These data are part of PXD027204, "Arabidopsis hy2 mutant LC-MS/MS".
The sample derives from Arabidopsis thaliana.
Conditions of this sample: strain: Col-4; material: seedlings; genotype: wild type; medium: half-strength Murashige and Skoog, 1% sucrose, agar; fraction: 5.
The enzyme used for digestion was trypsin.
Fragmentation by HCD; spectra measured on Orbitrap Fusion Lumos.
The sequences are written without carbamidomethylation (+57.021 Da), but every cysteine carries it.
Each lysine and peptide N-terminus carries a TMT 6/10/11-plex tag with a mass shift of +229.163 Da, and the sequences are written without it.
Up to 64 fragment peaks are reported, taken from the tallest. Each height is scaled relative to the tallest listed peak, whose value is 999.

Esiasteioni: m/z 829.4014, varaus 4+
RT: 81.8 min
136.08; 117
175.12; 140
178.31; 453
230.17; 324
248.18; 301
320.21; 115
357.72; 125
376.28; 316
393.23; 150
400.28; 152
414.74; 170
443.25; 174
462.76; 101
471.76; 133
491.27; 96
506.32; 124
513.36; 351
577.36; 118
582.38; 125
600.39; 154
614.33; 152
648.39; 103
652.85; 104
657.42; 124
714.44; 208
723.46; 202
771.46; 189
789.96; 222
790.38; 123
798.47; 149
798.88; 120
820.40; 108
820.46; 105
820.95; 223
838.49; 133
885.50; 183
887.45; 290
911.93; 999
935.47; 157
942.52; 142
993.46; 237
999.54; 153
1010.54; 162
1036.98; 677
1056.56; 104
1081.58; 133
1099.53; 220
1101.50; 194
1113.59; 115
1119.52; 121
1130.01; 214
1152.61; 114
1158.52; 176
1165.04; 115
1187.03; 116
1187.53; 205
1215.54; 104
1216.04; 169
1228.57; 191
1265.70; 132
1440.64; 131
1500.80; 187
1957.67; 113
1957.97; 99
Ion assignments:
- 136.08: imm. Y
- 175.12: y1
- 230.17: cleaved tag
- 400.28: b2
- 513.36: b3
- 582.38: b4-H2O
- 600.39: b4
- 614.33: y4
- 657.42: b5
- 714.44: b6
- 771.46: b7
- 798.88: y12 2+
- 885.50: b9
- 887.45: y6
- 911.93: y14 2+
- 942.52: b10
- 993.46: y15 2+
- 999.54: b11
- 1036.98: y16 2+
- 1056.56: b12
- 1099.53: y8
- 1101.50: y17 2+
- 1113.59: b13
- 1130.01: y18 2+
- 1158.52: y19 2+
- 1187.03: y20 2+
- 1187.53: y20 2+ 13C
- 1215.54: y21 2+
- 1216.04: y21 2+ 13C
- 1228.57: y9
- 1440.64: y11
Peptide candidates:
#1 LGLSGGGGGGGGGESYPERPDEPDCIYYLR	0.90
Precursor error: +7.6 ppm
Intensity explained: 57%
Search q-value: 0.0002
Order not shown by the fragments: L1-G2, P17-E18, P20-D21, P23-D24, C25-I26, Y27-L29